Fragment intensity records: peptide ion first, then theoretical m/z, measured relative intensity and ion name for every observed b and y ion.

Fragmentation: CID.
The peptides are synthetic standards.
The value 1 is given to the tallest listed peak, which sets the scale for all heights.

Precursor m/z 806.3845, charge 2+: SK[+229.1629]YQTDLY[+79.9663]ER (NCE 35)
304.162	0.020 (y2)
388.155	0.020 (y5(2+))
419.237	0.020 (b5(2+))
445.297	0.180 (b2)
502.708	0.020 (y7(2+))
547.191	0.130 (y3)
584.240	0.010 (y8(2+))
608.361	0.100 (b3)
660.275	0.790 (y4)
719.329	0.130 (b9(2+))
736.419	0.250 (b4)
762.868	0.230 (y9(2+))
775.302	1.000 (y5)
837.467	0.060 (b5)
876.350	0.130 (y6)
952.494	0.740 (b6)
1004.408	0.020 (y7)
1065.578	0.160 (b7)
1167.472	0.200 (y8)
1308.607	0.060 (b8)
1437.650	0.200 (b9)

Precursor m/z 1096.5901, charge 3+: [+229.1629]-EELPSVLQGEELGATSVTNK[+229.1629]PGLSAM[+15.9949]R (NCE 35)
488.255	0.333 (b2)
601.339	0.500 (b3)
747.382	0.250 (y7)
867.972	0.083 (y15(2+))
884.493	0.250 (b6)
924.514	0.167 (y16(2+))
997.577	0.250 (b7)
1082.068	0.083 (y19(2+))
1125.635	0.167 (b8)
1202.639	0.167 (y21(2+))
1271.194	1.000 (b20(2+))
1311.699	0.417 (b10)
1319.730	0.167 (y10)
1344.215	0.750 (y24(2+))
1400.757	0.167 (y25(2+))
1404.773	0.167 (b23(2+))
1440.742	0.167 (b11)
1553.826	0.083 (b12)
1557.326	0.167 (b26(2+))

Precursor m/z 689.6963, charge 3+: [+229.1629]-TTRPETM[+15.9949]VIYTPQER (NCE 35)
529.273	0.333 (y4)
531.776	0.333 (b7(2+))
581.310	0.333 (b8(2+))
630.321	0.333 (y5)
719.384	0.667 (b10(2+))
769.908	1.000 (b11(2+))
793.384	1.000 (y6)
882.464	0.333 (b13(2+))
906.468	0.667 (y7)
915.510	0.667 (b6)
946.985	1.000 (b14(2+))

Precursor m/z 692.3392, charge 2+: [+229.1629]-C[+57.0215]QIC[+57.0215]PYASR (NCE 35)
248.629	0.030 (y4(2+))
262.151	0.040 (y2)
333.188	0.070 (y3)
390.201	0.330 (b1)
496.251	0.040 (y4)
497.742	0.030 (y8(2+))
518.259	0.420 (b2)
593.304	0.450 (y5)
631.344	0.640 (b3)
753.335	0.520 (y6)
791.374	1.000 (b4)
866.419	0.330 (y7)
888.427	0.010 (b5)
994.477	0.450 (y8)
1051.490	0.300 (b6)
1122.527	0.260 (b7)
1209.559	0.280 (b8)

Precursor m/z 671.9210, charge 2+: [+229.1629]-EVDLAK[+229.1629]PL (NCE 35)
229.155	0.020 (y2)
359.213	0.080 (b1)
385.771	0.010 (y5(2+))
458.281	0.140 (b2)
492.818	0.040 (y7(2+))
557.847	1.000 (b6(2+))
573.308	0.360 (b3)
586.413	0.060 (y3)
606.374	0.420 (b7(2+))
657.450	0.110 (y4)
686.392	0.050 (b4)
757.429	0.100 (b5)
770.534	0.230 (y5)
885.561	0.060 (y6)
984.629	0.060 (y7)
1114.687	0.050 (b6)

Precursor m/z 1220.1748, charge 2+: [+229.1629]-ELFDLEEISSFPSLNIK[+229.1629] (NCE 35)
376.276	0.110 (y1)
472.297	0.110 (b2)
489.360	0.100 (y2)
603.403	0.200 (y3)
611.356	0.020 (y9(2+))
619.365	0.110 (b3)
716.487	0.030 (y4)
732.419	0.030 (y11(2+))
734.392	0.810 (b4)
803.519	0.080 (y5)
847.476	0.210 (b5)
853.482	0.040 (y13(2+))
900.572	1.000 (y6)
976.519	0.260 (b6)
1041.072	0.020 (y16(2+))
1047.640	0.380 (y7)
1105.562	0.740 (b7)
1134.672	0.240 (y8)
1305.678	0.190 (b9)
1334.788	0.210 (y10)
1392.710	0.060 (b10)
1463.831	0.100 (y11)
1539.778	0.080 (b11)
1592.873	0.080 (y12)
1705.957	0.400 (y13)
1723.863	0.030 (b13)
1820.984	0.040 (y14)
1968.053	0.060 (y15)

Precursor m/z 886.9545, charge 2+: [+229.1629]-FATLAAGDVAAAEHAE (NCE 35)
356.156	0.130 (y3)
377.239	0.050 (b1)
448.276	0.050 (b2)
485.199	0.050 (y4)
549.323	0.080 (b3)
556.236	0.080 (y5)
627.273	0.090 (y6)
662.407	0.140 (b4)
663.320	0.060 (y14(2+))
698.310	0.080 (y7)
733.445	0.210 (b5)
777.909	1.000 (b14(2+))
797.379	0.170 (y8)
804.482	0.210 (b6)
813.428	1.000 (b15(2+))
861.503	0.050 (b7)
912.406	0.020 (y9)
969.427	0.080 (y10)
976.530	0.420 (b8)
1040.464	0.070 (y11)
1075.599	0.210 (b9)
1111.501	0.070 (y12)
1146.636	0.220 (b10)
1217.673	0.200 (b11)
1224.585	0.030 (y13)
1288.710	0.190 (b12)
1325.633	0.040 (y14)
1396.670	0.030 (y15)
1417.752	0.400 (b13)